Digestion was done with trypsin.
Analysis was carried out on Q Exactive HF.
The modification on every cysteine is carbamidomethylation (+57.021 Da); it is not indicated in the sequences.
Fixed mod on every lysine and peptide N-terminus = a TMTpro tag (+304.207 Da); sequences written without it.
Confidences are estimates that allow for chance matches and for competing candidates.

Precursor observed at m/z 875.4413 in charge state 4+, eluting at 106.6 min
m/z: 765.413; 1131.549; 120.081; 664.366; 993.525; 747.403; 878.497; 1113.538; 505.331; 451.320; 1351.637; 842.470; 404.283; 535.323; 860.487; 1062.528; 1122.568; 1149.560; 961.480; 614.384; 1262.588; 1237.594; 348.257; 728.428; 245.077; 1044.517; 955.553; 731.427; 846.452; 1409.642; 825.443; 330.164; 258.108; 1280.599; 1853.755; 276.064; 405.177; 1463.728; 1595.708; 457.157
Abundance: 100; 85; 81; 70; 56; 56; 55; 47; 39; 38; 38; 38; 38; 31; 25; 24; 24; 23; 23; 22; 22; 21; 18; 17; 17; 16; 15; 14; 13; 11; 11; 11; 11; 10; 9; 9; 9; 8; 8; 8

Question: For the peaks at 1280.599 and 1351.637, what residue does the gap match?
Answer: Difference 71.038, in line with alanine (A) (residue mass 71.037).

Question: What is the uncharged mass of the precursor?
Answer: Applying (m/z − 1.00728) × 4 yields 3497.736 Da.

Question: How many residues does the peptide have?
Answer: It has 25 residues.

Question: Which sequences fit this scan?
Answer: SLPEDDTSMAILSMLQDMNFINNYK
Assignment confidence: 99%
Alternatives: none found

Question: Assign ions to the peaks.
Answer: 451.320 -> y1; 614.384 -> y2; 728.428 -> y3; 842.470 -> y4; 955.553 -> y5; 505.331 -> b2; 731.427 -> b4; 846.452 -> b5; 961.480 -> b6; 1062.528 -> b7; 1149.560 -> b8; 1280.599 -> b9; 1351.637 -> b10; 825.443 -> y4-NH3; 1044.517 -> b7-H2O; 1131.549 -> b8-H2O; 1262.588 -> b9-H2O; 245.077 -> internal ED; 457.157 -> internal PEDD; 120.081 -> immonium F

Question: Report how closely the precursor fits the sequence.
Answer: Calc. m/z 875.4417, error -0.5 ppm.